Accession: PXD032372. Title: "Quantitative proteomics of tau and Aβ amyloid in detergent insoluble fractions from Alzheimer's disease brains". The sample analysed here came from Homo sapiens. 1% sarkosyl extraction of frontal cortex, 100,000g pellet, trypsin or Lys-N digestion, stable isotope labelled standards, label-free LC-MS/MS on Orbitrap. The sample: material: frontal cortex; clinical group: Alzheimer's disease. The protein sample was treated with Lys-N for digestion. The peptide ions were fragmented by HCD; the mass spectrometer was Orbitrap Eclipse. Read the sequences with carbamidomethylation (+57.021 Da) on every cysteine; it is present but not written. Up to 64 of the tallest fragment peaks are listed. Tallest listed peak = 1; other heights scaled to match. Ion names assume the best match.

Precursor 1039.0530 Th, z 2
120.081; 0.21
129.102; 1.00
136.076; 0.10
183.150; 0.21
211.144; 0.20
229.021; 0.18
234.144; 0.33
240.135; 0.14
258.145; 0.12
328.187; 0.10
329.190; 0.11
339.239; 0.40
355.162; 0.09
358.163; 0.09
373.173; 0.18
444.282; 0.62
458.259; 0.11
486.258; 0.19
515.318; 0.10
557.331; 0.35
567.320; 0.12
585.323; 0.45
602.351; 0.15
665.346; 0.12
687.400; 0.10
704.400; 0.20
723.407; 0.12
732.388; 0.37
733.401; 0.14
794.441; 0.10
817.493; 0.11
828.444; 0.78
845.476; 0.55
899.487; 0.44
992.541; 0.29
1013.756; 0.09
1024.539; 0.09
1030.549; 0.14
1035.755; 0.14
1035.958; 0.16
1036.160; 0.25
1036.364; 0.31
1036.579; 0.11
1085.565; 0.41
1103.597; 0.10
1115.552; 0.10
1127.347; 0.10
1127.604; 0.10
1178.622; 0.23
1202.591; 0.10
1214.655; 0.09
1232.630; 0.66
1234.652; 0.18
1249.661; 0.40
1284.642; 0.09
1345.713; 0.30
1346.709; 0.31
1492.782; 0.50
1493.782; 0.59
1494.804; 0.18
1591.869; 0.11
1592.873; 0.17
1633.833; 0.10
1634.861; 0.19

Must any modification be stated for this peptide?
Modifications to report: none.

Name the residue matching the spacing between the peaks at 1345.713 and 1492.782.
The gap comes to 147.069. The residue that fits is phenylalanine (F), residue mass 147.068.

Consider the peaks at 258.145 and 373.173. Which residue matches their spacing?
With a residue mass of 115.027, aspartate (D) matches the gap of 115.028.

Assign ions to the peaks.
234.14 [y2 +KS], 444.28 [y4 +PL], 515.32 [y5 +A], 602.35 [y6 +S], 828.44 [y8 +PE], 899.49 [y9 +A], 1085.57 [y10 +W], 1232.63 [y11 +F], 1345.71 [y12 +I], 1492.78 [y13 +F], 1591.87 [y14 +V], 258.15 [b2 +KE], 373.17 [b3 +D], 486.26 [b4 +L], 585.32 [b5 +V], 732.39 [b6 +F], 845.48 [b7 +I], 992.54 [b8 +F], 1178.62 [b9 +W], 1249.66 [b10 +A], 1346.71 [b11 +P], 1633.83 [b14 +ESA], 240.14 [b2-H2O], 355.16 [b3-H2O], 567.32 [b5-H2O], 665.35 [b11-NH3++], 458.26 [a4], 557.33 [a5], 704.40 [a6], 1030.55 [prec-NH3++], 183.15 [internal PL-CO], 211.14 [internal PL], 328.19 [internal DLV], 339.24 [internal PLK], 358.16 [internal EDL], 120.08 [Imm-F], 1493.78 [y13 13C], 1592.87 [y14 13C]

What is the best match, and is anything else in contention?
KEDLVFIFWAPESAPLKS
Probability correct: 99%